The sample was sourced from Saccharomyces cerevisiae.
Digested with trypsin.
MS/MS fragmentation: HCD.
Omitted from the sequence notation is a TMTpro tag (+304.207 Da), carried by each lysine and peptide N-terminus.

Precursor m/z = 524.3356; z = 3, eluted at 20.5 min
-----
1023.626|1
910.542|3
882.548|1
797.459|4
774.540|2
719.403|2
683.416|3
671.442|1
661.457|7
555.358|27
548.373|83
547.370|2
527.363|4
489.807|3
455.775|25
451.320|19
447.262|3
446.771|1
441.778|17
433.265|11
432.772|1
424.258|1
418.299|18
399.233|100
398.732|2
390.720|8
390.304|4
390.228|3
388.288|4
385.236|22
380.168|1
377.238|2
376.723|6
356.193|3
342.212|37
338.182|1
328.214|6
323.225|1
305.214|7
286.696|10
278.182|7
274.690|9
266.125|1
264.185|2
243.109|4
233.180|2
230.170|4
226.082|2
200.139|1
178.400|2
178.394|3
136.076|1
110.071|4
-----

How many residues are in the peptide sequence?
A total of 8 residues.

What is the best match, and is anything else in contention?
IHQNLLPK
Confidence: 99%

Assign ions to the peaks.
110.071 (imm H) | 243.109 (int. QN) | 266.125 (int. HQ) | 274.690 (y2^2) | 278.182 (b2^2) | 305.214 (whole tag) | 342.212 (b3^2) | 356.193 (int. QNL) | 380.168 (int. HQN) | 385.236 (y7^3) | 390.228 (b4-H2O^2) | 390.304 (a1) | 390.720 (b4-NH3^2) | 399.233 (b4^2) | 418.299 (b1) | 446.771 (b5-H2O^2) | 447.262 (b5-NH3^2) | 451.320 (y1) | 455.775 (b5^2) | 527.363 (a2) | 548.373 (y2) | 555.358 (b2) | 661.457 (y3) | 683.416 (b3) | 774.540 (y4) | 797.459 (b4) | 882.548 (a5) | 910.542 (b5) | 1023.626 (b6)